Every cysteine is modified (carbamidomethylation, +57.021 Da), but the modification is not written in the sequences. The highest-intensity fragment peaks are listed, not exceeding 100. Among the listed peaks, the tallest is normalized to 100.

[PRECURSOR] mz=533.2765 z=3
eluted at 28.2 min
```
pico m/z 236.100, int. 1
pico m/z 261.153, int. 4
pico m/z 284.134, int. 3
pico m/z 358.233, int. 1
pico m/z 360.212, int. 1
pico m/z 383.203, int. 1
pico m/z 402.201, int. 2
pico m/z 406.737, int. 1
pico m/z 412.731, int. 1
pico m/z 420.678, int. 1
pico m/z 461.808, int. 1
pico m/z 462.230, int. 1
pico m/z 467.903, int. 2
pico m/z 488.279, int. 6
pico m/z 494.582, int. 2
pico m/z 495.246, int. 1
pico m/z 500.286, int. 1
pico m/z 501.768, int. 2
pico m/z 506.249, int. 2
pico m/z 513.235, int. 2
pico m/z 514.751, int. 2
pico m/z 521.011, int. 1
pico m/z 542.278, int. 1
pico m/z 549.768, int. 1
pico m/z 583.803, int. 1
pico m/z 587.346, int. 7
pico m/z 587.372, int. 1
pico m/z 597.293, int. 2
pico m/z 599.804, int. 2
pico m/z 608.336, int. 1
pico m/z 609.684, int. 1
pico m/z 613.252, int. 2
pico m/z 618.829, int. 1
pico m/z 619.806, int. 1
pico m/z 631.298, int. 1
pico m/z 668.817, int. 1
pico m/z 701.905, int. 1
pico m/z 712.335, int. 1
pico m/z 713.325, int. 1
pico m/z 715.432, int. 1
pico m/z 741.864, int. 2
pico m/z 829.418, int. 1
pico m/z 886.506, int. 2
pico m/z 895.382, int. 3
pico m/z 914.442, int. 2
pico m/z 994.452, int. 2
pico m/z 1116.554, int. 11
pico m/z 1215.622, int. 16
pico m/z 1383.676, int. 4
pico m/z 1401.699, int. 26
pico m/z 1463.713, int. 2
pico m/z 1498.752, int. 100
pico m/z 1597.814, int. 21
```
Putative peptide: VPWVDDNGKVQVNK
How sure: 0.99
PTMs: none
Formula: C71H112N20O22
Precursor mass error: -11.5 ppm
Bonds covered: 11 of 13
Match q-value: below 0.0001
Precursor neutral mass: 1596.808 Da
Order not fixed by the main ion series: N7-G8, N13-K14
Matched peaks:
y2	261.153
y4	488.279
y5	587.346
y6	715.432
y8	886.506
y10	1116.554
y11	1215.622
y12	1401.699
y12^3+	467.903
y13	1498.752
b3	383.203
b5	597.293
b6	712.335
b9^2+	506.249
b11^2+	619.806
y10-H2O^2+	549.768
y11-NH3^2+	599.804
y12-H2O	1383.676
b9-NH3	994.452
precursor	1597.814
internal PW	284.134
internal PWVDD	613.252

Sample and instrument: Cleavage enzyme: trypsin.